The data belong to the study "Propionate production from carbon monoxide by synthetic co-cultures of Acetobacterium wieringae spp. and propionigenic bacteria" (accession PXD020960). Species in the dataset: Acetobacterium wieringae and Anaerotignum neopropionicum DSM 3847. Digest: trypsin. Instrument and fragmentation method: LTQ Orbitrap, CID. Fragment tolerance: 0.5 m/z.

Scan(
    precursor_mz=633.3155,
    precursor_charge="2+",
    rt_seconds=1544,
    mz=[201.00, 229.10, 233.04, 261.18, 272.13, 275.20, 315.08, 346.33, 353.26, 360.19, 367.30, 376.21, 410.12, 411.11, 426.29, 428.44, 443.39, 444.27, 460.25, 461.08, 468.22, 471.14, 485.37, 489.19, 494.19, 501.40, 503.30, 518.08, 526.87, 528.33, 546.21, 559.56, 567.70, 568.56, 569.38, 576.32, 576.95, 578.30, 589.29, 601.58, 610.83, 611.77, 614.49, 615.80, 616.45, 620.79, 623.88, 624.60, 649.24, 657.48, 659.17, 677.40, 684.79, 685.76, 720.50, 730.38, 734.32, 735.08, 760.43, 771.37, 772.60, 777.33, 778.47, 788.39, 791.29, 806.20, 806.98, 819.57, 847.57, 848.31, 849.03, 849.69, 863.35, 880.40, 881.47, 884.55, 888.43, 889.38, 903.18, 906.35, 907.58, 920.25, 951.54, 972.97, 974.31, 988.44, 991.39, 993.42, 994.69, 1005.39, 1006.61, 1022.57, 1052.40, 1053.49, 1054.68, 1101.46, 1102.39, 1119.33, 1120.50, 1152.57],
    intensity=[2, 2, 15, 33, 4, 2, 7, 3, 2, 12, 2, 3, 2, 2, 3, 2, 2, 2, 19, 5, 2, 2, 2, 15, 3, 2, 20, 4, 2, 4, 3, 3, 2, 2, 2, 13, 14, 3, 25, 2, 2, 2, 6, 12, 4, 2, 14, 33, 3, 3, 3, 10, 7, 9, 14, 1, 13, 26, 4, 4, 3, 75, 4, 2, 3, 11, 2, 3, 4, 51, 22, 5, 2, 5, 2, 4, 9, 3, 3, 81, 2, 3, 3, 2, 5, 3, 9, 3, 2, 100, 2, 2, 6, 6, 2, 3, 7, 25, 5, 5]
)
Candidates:
- IFVEGMENAQK, confident
Modified residues: none
Chemical formula: C55H88N14O18S
Monoisotopic mass: 1264.6122 Da
Explained intensity: 63%
Protein match: Flavin-dependent thymidylate synthase (thyX, A0A1F2PF87)
Stretches of unproven order: none
Assignments:
mz,ion
1005.39,y9+
906.35,y8+
777.33,y7+
261.18,b2+
624.60,prec-H2O++
1119.33,b10+
589.29,y5+
503.30,y9++
460.25,y4+
489.19,b4+
233.04,a2+
720.50,y6+
576.95,y10++
360.19,b3+
806.20,b7+
677.40,b6+
888.43,y8-H2O+
991.39,b9+
1102.39,b10-NH3+
461.08,y4+ M+1
1152.57,y10+
1120.50,b10+ M+1
974.31,b9-NH3+
778.47,y7+ M+1
528.33,b5-H2O+
546.21,b5+
346.33,y3+
1101.46,b10-H2O+
988.44,y9-NH3+
275.20,y2+
471.14,b4-H2O+
788.39,b7-H2O+